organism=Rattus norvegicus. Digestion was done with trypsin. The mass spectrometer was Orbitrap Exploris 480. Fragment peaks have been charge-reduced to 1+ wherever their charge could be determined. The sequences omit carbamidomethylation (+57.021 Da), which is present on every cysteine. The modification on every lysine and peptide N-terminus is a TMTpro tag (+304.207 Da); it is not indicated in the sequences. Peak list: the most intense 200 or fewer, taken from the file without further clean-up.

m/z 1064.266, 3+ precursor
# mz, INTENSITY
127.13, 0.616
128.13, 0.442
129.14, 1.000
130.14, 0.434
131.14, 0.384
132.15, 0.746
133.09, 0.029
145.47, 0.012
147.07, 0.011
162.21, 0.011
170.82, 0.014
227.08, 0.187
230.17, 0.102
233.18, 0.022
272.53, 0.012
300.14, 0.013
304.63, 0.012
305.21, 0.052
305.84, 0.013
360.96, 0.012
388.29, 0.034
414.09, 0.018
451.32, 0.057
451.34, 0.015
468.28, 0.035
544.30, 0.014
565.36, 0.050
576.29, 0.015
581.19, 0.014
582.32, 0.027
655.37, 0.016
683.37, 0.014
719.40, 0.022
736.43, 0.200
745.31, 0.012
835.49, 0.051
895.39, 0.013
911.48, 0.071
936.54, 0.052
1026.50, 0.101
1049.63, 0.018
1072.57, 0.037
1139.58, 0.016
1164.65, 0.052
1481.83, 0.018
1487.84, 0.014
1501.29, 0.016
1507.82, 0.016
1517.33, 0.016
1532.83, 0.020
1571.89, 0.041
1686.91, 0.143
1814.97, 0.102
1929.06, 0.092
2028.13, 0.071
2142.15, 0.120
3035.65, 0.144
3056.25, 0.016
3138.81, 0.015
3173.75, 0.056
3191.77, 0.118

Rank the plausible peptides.
YNTIDDLKDQIVDLTVGNNK
Confidence in the match: 99%

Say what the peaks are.
127.13: tag reporter | 128.13: tag reporter | 129.14: tag reporter | 130.14: tag reporter | 131.14: tag reporter | 132.15: tag reporter | 305.21: cleaved tag | 451.32: y1 | 468.28: b1 | 565.36: y2 | 582.32: b2 | 655.37: a3 | 683.37: b3 | 719.40: y4-NH3 | 736.43: y4 | 835.49: y5 | 911.48: b5 | 936.54: y6 | 1026.50: b6 | 1049.63: y7 | 1139.58: b7 | 1164.65: y8 | 1487.84: y11-NH3 | 1571.89: b8 | 1686.91: b9 | 1814.97: b10 | 2142.15: b13

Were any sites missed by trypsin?
Missed after K8; count 1.

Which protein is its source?
Keratin, type I cytoskeletal 9 (KRT9, P35527, Homo sapiens), residues 205 to 224.